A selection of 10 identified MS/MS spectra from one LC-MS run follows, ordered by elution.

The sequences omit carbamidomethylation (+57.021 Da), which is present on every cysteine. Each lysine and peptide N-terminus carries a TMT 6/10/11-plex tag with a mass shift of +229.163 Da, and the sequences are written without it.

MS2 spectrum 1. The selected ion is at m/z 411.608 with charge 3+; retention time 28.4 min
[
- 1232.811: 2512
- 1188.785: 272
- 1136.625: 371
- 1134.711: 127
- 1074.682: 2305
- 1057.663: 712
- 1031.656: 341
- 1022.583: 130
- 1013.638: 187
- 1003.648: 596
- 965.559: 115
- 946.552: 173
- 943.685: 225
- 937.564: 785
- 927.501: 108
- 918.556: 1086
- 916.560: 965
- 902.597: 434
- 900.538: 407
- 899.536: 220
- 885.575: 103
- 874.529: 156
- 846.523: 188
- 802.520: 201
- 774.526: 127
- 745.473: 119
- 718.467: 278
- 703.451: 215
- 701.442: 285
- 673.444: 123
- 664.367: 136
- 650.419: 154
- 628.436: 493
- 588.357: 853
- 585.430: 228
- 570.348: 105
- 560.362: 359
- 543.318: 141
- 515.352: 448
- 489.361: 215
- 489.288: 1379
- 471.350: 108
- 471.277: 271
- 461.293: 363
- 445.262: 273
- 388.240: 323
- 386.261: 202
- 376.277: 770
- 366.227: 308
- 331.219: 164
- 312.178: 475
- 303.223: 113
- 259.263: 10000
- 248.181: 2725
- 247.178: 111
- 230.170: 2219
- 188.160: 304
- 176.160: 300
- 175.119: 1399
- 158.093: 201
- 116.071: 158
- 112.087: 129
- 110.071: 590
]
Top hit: TGTVLKR
Estimated confidence: confident
PTMs: only the fixed ones; Cleavages seen: 6 of 6; Protein's organism: Bacillus subtilis; Observed mass: 1231.802 Da
Assignments:
* 1232.811 = parent
* 230.170 = cleaved tag
* 175.119 = y(1)
* 489.288 = b(3)
* 588.357 = b(4)
* 628.436 = y(3)-NH3
* 515.352 = y(2)-NH3
* 902.597 = y(6)
* 461.293 = a(3)
* 560.362 = a(4)
* 388.240 = b(2)
* 701.442 = b(5)
* 471.277 = b(3)-H2O
* 158.093 = y(1)-NH3
* 331.219 = b(1)
* 112.087 = imm R-NH3
* 673.444 = a(5)
* 303.223 = a(1)
* 570.348 = b(4)-H2O
* 885.575 = y(6)-NH3

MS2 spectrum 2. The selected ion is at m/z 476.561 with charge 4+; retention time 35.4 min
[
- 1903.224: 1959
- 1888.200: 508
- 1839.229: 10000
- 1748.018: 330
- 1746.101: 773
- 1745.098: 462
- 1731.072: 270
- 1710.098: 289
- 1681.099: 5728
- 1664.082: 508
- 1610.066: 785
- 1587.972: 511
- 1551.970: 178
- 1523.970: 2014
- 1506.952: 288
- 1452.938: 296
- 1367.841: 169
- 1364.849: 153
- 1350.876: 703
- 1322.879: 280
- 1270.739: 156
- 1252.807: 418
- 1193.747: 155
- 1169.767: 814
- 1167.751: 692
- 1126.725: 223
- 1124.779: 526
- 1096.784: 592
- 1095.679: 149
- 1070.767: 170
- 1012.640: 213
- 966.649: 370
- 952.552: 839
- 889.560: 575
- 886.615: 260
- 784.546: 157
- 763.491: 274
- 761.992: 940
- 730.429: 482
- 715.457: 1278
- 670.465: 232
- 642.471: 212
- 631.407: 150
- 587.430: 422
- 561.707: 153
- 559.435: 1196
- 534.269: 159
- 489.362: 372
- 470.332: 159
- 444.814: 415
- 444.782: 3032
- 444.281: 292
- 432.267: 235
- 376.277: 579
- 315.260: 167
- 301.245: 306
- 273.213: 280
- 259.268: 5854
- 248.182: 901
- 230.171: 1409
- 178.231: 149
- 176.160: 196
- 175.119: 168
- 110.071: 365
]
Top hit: KM(ox)PKPEIK
Estimated confidence: fairly confident
PTMs: oxidation on M2; Cleavages seen: 5 of 7; Protein's organism: Bacillus subtilis; Observed mass: 1902.215 Da
Assignments:
* 1903.224 = parent
* 230.171 = cleaved tag
* 715.457 = y(4)
* 559.435 = a(1)
* 1169.767 = y(6)
* 1350.876 = b(6)-CH4SO
* 376.277 = y(1)
* 1124.779 = b(4)-CH4SO
* 587.430 = b(1)
* 1252.807 = y(7)-CH4SO
* 489.362 = y(2)
* 670.465 = b(2)-CH4SO

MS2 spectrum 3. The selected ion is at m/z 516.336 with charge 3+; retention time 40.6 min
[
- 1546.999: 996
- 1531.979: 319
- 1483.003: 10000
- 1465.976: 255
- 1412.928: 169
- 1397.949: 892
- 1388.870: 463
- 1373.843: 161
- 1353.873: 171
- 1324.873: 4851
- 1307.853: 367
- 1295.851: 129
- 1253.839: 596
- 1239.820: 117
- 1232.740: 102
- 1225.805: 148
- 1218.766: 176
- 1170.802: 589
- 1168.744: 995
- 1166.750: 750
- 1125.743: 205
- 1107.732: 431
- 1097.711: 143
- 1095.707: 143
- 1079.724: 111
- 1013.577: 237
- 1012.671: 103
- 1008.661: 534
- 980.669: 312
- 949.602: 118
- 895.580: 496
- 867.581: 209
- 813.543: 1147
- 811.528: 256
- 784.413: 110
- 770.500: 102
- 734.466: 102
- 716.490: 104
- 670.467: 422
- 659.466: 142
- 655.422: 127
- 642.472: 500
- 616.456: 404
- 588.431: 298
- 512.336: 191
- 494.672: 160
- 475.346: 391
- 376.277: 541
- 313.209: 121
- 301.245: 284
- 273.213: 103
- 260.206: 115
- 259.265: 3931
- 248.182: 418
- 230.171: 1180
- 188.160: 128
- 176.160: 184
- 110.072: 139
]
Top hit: M(ox)KPQLVK
Estimated confidence: fairly confident
PTMs: oxidation on M1; Cleavages seen: 6 of 6; Protein's organism: Bacillus subtilis; Observed mass: 1545.986 Da
Assignments:
* 230.171 = cleaved tag
* 813.543 = y(5)
* 1546.999 = parent
* 1170.802 = y(6)
* 376.277 = y(1)
* 1008.661 = b(5)-CH4SO
* 895.580 = b(4)-CH4SO
* 1107.732 = b(6)-CH4SO
* 670.467 = b(2)-CH4SO
* 475.346 = y(2)
* 588.431 = y(3)
* 716.490 = y(4)
* 734.466 = b(2)

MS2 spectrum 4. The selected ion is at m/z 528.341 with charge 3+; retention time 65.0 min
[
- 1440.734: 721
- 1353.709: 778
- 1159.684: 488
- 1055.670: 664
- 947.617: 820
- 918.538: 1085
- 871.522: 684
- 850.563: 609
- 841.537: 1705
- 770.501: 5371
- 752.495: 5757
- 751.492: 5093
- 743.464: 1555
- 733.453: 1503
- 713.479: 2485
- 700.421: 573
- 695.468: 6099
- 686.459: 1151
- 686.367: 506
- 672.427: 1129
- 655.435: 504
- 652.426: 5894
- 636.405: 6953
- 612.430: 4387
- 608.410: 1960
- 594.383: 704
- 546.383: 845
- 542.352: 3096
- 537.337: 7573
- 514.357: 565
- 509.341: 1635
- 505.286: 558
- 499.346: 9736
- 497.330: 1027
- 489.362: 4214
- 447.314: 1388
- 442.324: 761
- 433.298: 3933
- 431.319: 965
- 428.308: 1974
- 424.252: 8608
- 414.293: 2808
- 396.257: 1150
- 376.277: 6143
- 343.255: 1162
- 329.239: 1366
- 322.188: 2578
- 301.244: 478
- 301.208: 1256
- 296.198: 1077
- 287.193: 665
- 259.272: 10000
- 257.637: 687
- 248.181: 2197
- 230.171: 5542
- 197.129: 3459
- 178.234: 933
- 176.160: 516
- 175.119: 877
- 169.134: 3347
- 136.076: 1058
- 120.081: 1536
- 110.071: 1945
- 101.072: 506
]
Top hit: GHIVPVVYLK
Estimated confidence: confident
PTMs: only the fixed ones; Cleavages seen: 9 of 9; Protein's organism: Bacillus subtilis; Observed mass: 1582.001 Da
Assignments:
* 424.252 = b(2)
* 537.337 = b(3)
* 636.405 = b(4)
* 376.277 = y(1)
* 652.426 = y(3)
* 230.171 = cleaved tag
* 751.492 = y(4)
* 489.362 = y(2)
* 608.410 = a(4)
* 110.071 = imm H
* 509.341 = a(3)
* 733.453 = b(5)
* 396.257 = a(2)
* 296.198 = internal-VPV
* 136.076 = imm Y
* 947.617 = y(6)
* 287.193 = b(1)
* 850.563 = y(5)

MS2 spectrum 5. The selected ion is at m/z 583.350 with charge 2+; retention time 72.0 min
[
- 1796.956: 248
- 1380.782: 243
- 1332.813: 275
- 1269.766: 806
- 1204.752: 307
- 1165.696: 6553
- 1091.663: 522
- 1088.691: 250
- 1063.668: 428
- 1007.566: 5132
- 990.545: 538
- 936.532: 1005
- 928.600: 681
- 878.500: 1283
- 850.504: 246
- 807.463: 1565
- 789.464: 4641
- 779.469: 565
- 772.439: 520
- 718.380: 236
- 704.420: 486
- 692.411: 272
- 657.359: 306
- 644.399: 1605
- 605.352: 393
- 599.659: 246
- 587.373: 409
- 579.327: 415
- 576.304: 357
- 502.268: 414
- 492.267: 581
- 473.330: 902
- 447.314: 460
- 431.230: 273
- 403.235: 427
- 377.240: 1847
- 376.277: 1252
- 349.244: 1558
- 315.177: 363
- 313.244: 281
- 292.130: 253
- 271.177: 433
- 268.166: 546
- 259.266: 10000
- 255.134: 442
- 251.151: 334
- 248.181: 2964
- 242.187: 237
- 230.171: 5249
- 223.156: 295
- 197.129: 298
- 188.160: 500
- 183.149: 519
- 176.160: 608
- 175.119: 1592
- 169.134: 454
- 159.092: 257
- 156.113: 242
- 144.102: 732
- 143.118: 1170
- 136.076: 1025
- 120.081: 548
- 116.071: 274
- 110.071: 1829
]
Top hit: FPIGYALR
Estimated confidence: confident
PTMs: only the fixed ones; Cleavages seen: 7 of 7; Protein's organism: Bacillus subtilis; Observed mass: 1164.685 Da
Assignments:
* 1165.696 = parent
* 230.171 = cleaved tag
* 789.464 = y(7)
* 377.240 = b(1)
* 644.399 = b(4)
* 175.119 = y(1)
* 807.463 = b(5)
* 349.244 = a(1)
* 878.500 = b(6)
* 136.076 = imm Y
* 779.469 = a(5)
* 120.081 = imm F
* 268.166 = internal-PIG
* 772.439 = y(7)-NH3
* 271.177 = y(2)-NH3
* 579.327 = y(5)
* 502.268 = internal-PIGYA
* 587.373 = b(3)
* 431.230 = internal-PIGY
* 692.411 = y(6)
* 292.130 = internal-GYA
* 850.504 = a(6)

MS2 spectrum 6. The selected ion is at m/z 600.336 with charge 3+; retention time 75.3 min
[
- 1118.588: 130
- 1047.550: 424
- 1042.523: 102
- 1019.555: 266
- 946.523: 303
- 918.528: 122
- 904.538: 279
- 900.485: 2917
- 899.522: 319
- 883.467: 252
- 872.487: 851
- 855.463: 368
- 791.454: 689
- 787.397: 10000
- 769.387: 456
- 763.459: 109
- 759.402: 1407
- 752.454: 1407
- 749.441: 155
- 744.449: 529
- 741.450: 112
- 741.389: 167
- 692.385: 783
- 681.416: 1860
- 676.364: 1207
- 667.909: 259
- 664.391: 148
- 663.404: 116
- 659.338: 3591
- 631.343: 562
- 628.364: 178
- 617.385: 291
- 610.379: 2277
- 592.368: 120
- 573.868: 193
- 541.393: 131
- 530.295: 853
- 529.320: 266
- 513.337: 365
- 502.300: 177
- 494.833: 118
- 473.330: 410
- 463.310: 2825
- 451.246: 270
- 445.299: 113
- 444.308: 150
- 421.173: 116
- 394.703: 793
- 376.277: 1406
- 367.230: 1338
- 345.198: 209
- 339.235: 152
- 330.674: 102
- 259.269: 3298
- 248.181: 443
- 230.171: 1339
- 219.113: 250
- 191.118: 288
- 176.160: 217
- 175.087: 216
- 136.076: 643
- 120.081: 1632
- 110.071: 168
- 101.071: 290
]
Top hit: HYEQLFAAFSK
Estimated confidence: confident
PTMs: only the fixed ones; Cleavages seen: 10 of 10; Protein's organism: Bacillus subtilis; Observed mass: 1797.986 Da
Assignments:
* 787.397 = b(4)
* 659.338 = b(3)
* 900.485 = b(5)
* 463.310 = y(2)
* 610.379 = y(3)
* 681.416 = y(4)
* 120.081 = imm F
* 752.454 = y(5)
* 759.402 = a(4)
* 376.277 = y(1)
* 230.171 = cleaved tag
* 367.230 = b(1)
* 530.295 = b(2)
* 872.487 = a(5)
* 136.076 = imm Y
* 631.343 = a(3)
* 769.387 = b(4)-H2O
* 1047.550 = b(6)
* 899.522 = y(6)
* 101.071 = imm Q
* 191.118 = internal-FA-CO
* 1019.555 = a(6)
* 219.113 = internal-FA
* 502.300 = a(2)
* 110.071 = imm H
* 339.235 = a(1)
* 664.391 = y(4)-NH3
* 1118.588 = b(7)
* 592.368 = y(3)-H2O
* 421.173 = internal-YEQ
* 663.404 = y(4)-H2O
* 445.299 = y(2)-H2O

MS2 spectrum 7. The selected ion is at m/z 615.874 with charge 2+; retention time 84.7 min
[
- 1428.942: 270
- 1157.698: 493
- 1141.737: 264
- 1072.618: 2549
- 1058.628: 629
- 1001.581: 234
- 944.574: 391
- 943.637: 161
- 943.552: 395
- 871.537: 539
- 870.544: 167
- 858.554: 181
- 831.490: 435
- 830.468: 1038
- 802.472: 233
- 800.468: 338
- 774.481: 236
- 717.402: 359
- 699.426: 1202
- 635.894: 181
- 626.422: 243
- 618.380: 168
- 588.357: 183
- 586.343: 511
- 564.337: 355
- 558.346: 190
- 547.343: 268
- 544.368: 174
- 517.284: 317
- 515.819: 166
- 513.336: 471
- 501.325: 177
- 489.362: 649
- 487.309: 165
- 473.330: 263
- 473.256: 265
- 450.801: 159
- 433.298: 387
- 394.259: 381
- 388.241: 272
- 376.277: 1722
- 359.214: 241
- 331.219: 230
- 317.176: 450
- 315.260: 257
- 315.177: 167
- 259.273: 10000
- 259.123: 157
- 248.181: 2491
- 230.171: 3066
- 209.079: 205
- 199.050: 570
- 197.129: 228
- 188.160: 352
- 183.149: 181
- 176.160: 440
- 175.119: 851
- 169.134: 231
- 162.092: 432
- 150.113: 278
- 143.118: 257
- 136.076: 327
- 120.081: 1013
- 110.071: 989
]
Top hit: ENLLMLIR
Estimated confidence: fairly confident
PTMs: only the fixed ones; Cleavages seen: 7 of 7; Protein's organism: Bacillus subtilis; Observed mass: 1229.733 Da
Assignments:
* 230.171 = cleaved tag
* 699.426 = b(4)
* 830.468 = b(5)
* 175.119 = y(1)
* 586.343 = b(3)
* 943.552 = b(6)
* 473.256 = b(2)
* 359.214 = b(1)
* 802.472 = a(5)
* 331.219 = a(1)
* 558.346 = a(3)

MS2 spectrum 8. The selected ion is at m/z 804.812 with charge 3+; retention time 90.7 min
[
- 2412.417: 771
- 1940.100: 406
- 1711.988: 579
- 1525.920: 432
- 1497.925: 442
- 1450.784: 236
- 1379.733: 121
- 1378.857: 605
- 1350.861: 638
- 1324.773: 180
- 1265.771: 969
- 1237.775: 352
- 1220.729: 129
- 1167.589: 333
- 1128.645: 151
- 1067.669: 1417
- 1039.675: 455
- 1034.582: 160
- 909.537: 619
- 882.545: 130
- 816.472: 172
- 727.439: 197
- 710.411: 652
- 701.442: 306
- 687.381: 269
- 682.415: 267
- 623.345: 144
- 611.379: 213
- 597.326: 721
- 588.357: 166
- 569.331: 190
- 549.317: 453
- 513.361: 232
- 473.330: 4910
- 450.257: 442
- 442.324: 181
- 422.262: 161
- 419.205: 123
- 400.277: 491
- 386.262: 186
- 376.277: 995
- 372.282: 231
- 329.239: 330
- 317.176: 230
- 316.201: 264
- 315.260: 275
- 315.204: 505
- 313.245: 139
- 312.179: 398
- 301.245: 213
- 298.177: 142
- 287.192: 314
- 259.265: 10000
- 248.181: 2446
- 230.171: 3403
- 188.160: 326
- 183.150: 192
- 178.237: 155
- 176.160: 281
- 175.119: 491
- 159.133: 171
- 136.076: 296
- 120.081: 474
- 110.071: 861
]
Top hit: GYFIKPTIFADLDPK
Estimated confidence: confident
PTMs: only the fixed ones; Cleavages seen: 13 of 14; Protein's organism: Bacillus subtilis; Observed mass: 2411.414 Da
Assignments:
* 473.330 = y(2)
* 230.171 = cleaved tag
* 1067.669 = b(5)
* 376.277 = y(1)
* 1265.771 = b(7)
* 2412.417 = parent
* 597.326 = b(3)
* 710.411 = b(4)
* 1350.861 = a(8)
* 1378.857 = b(8)
* 1711.988 = b(11)
* 120.081 = imm F
* 1039.675 = a(5)
* 450.257 = b(2)
* 1497.925 = a(9)
* 1525.920 = b(9)
* 1940.100 = b(13)
* 1237.775 = a(7)
* 287.192 = b(1)
* 701.442 = y(4)
* 136.076 = imm Y
* 682.415 = a(4)
* 569.331 = a(3)
* 816.472 = y(5)
* 588.357 = y(3)
* 422.262 = a(2)
* 1034.582 = y(7)

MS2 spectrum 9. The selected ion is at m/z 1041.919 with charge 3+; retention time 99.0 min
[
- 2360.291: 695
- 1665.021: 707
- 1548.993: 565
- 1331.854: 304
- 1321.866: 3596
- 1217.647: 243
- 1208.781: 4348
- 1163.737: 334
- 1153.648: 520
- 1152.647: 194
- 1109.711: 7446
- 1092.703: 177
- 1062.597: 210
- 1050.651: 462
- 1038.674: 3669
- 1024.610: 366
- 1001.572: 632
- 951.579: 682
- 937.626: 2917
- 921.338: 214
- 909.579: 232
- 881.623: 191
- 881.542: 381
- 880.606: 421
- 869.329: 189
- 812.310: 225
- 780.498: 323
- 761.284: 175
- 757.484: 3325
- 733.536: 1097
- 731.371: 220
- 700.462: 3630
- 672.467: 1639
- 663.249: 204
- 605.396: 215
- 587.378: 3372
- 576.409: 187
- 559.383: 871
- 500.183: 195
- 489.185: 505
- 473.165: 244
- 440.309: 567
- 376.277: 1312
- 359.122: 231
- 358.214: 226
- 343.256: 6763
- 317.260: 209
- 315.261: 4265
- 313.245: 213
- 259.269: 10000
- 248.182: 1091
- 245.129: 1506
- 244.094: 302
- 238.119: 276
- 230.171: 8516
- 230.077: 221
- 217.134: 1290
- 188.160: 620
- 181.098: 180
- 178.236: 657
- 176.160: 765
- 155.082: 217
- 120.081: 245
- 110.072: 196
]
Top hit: IPFIGPM(ox)SENEDNILVATGFKK
Estimated confidence: confident
PTMs: oxidation on M7; Cleavages seen: 16 of 21; Protein's organism: Bacillus subtilis; Observed mass: 3122.735 Da
Assignments:
* 230.171 = cleaved tag
* 1109.711 = y(6)
* 343.256 = b(1)
* 1208.781 = y(7)
* 315.261 = a(1)
* 1038.674 = y(5)
* 700.462 = b(4)
* 1321.866 = y(8)
* 587.378 = b(3)
* 757.484 = b(5)
* 937.626 = y(4)
* 672.467 = a(4)
* 245.129 = internal-PF
* 376.277 = y(1)
* 217.134 = internal-PF-CO
* 733.536 = y(2)
* 559.383 = a(3)
* 2360.291 = y(18)-CH4SO
* 1001.572 = b(7)
* 440.309 = b(2)
* 1548.993 = y(10)
* 1153.648 = b(9)-CH4SO
* 880.606 = y(3)
* 1024.610 = b(8)-CH4SO
* 244.094 = internal-EN
* 120.081 = imm F
* 473.165 = internal-NEDN
* 1217.647 = b(9)
* 359.122 = internal-NED
* 358.214 = internal-PFI
* 230.077 = internal-DN
* 155.082 = internal-GP

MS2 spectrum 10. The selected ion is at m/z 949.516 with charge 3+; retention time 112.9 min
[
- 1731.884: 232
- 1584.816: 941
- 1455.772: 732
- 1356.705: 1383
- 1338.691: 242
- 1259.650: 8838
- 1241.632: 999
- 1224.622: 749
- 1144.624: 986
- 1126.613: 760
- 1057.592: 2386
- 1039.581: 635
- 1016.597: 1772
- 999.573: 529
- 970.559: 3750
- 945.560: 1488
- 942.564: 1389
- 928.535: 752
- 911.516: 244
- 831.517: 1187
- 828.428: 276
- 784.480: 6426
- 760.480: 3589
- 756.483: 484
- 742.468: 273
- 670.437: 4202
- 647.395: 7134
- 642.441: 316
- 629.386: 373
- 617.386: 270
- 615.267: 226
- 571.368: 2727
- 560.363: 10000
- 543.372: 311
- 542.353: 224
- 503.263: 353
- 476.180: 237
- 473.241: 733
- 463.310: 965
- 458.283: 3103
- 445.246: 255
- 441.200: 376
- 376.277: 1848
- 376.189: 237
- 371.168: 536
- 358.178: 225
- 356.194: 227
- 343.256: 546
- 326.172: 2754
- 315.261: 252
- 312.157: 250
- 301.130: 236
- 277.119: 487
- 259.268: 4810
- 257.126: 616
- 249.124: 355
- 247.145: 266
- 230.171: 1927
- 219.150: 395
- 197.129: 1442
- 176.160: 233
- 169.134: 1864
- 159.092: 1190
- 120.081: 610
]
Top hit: IDIVNWSSDPVEFVANALSPSK
Estimated confidence: confident
PTMs: only the fixed ones; Cleavages seen: 21 of 21; Protein's organism: Bacillus subtilis; Observed mass: 2845.526 Da
Assignments:
* 560.363 = y(3)
* 1259.650 = b(9)
* 647.395 = y(4)
* 784.480 = b(5)
* 670.437 = b(4)
* 970.559 = b(6)
* 760.480 = y(5)
* 458.283 = b(2)
* 326.172 = internal-PVE
* 571.368 = b(3)
* 1057.592 = b(7)
* 230.171 = cleaved tag
* 169.134 = internal-PV-CO
* 376.277 = y(1)
* 1016.597 = y(8)
* 945.560 = y(7)
* 197.129 = internal-PV
* 942.564 = a(6)
* 1356.705 = b(10)
* 159.092 = imm W
* 831.517 = y(6)
* 1241.632 = b(9)-H2O
* 1144.624 = b(8)
* 463.310 = y(2)
* 1584.816 = b(12)
* 1126.613 = b(8)-H2O
* 928.535 = y(7)-NH3
* 473.241 = internal-PVEF
* 1455.772 = b(11)
* 1039.581 = b(7)-H2O
* 257.126 = internal-ANA
* 120.081 = imm F
* 343.256 = b(1)
* 999.573 = y(8)-NH3
* 277.119 = internal-EF
* 756.483 = a(5)
* 219.150 = internal-FV-CO
* 441.200 = internal-DPVE
* 629.386 = y(4)-H2O
* 249.124 = internal-EF-CO
* 642.441 = a(4)
* 543.372 = a(3)
* 742.468 = y(5)-H2O
* 247.145 = internal-FV
* 315.261 = a(1)
* 312.157 = internal-DPV
* 1338.691 = b(10)-H2O
* 376.189 = internal-VEF
* 476.180 = internal-WSSD
* 301.130 = internal-NW
* 1731.884 = b(13)
* 356.194 = internal-VANA
* 358.178 = internal-VEF-H2O
* 542.353 = y(3)-H2O

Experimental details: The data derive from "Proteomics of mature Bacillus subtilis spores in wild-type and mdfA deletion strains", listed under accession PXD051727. The sample analysed here came from Bacillus subtilis PY79. The study asks how metabolic differentiation during sporulation, which depends on the mdfA (yjbA) gene, affects the proteome of mature Bacillus subtilis spores. Wild-type and mdfA deletion spores were labelled with two TMT10plex tags (129C and 130N), combined, and split into eight high-pH reversed-phase fractions. The sample: strain: PY79; material: mature spores; extract: high pH reversed-phase peptide fraction; fraction: 7. Digestion was done with trypsin. MS used: Orbitrap Fusion.